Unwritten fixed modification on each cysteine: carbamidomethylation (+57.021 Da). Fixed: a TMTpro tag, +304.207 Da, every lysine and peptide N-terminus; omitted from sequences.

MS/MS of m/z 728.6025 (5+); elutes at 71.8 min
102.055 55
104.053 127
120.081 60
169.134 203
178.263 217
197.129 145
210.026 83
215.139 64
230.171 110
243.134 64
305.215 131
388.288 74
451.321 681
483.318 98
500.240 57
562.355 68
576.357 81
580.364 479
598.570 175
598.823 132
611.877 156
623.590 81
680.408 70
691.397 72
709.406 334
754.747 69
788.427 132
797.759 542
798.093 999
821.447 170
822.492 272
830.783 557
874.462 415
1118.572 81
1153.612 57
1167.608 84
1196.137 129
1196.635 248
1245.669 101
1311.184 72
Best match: EKVWAHYEERPVEEVMPVLEEK - confident, 99%
Molecular formula: C147[13C]21H263N33[15N]6O47S
Precursor mass error: +3.4 ppm
Intensity explained: 80%
Bonds covered: 12 of 21
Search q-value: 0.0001
From protein: Staphylococcal nuclease domain-containing protein 1 (Snd1, Q78PY7)
Residues: 655-676
Precursor neutral mass: 3637.976 Da
Stretches of unproven order: E1-V3, Y7-E13, P17-V18
Fragment matches: y1 +K 451.321; y2 +E 580.364; y3 +E 709.406; y4 +L 822.492; b3++ +EKV 483.318; b4++ +W 576.357; b5++ +A 611.877; b6++ +H 680.408; b13+++ 754.747; b14++ +E 1196.137; b14+++ 797.759; b15++ +V 1245.669; b15+++ 830.783; b16++ +M 1311.184; b16+++ 874.462; y2-H2O 562.355; y3-H2O 691.397; int(PV-CO) 169.134; int(PV) 197.129; int(LE-CO) 215.139; int(LE) 243.134; imm. E 102.055; imm. M 104.053; whole tag 305.215; b14+++ isotope 798.093; b14++ isotope 1196.635

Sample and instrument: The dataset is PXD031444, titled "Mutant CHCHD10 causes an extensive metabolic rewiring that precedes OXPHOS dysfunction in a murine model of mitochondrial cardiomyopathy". The sample derives from Mus musculus. Sample conditions: material: heart. Enzyme used for proteolysis: trypsin. Which instrument and fragmentation? Orbitrap Fusion Lumos and HCD.